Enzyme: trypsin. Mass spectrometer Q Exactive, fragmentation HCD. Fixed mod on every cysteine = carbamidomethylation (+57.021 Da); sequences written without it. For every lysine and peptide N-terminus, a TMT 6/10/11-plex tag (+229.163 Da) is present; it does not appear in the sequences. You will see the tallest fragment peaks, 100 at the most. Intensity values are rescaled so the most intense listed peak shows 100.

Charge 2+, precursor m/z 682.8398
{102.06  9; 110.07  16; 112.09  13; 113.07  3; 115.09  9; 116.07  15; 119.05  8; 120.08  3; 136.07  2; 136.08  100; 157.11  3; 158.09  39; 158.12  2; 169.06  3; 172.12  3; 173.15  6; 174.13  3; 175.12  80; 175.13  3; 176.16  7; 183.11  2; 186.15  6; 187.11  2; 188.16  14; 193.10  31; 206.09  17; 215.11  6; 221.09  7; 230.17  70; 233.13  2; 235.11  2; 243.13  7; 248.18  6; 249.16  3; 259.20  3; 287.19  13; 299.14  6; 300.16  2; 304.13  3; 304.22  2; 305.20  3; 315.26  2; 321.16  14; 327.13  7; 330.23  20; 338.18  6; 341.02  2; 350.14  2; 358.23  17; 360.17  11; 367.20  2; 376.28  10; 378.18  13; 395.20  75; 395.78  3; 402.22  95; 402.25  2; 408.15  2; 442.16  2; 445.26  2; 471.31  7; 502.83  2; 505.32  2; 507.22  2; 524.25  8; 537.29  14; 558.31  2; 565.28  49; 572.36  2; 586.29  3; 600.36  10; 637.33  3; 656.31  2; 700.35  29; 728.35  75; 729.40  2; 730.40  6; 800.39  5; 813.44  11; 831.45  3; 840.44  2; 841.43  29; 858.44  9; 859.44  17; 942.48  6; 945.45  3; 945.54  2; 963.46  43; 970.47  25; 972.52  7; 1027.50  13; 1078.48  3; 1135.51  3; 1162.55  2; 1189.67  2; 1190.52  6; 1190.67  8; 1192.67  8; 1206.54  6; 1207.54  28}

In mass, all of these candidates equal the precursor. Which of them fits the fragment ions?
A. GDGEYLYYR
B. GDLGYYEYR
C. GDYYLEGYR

The answer is GDYYLEGYR, option C.

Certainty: 99%
Assigned peaks: 102.06 -> imm E | 112.09 -> imm R-NH3 | 136.08 -> imm Y | 157.11 -> y1-H2O | 158.09 -> y1-NH3 | 175.12 -> y1 | 193.10 -> GY-CO internal | 221.09 -> GY internal | 230.17 -> intact tag | 243.13 -> LE internal | 259.20 -> a1 | 287.19 -> b1 | 299.14 -> YY-CO internal | 300.16 -> LEG internal | 321.16 -> y2-NH3 | 327.13 -> YY internal | 338.18 -> y2 | 350.14 -> EGY internal | 378.18 -> y3-NH3 | 395.20 -> y3 | 402.22 -> b2 | 442.16 -> DYY internal | 507.22 -> y4-NH3 | 524.25 -> y4 | 537.29 -> a3 | 565.28 -> b3 | 637.33 -> y5 | 700.35 -> a4 | 728.35 -> b4 | 800.39 -> y6 | 813.44 -> a5 | 841.43 -> b5 | 942.48 -> a6 | 945.45 -> y7-H2O | 963.46 -> y7 | 970.47 -> b6 | 1027.50 -> b7 | 1078.48 -> y8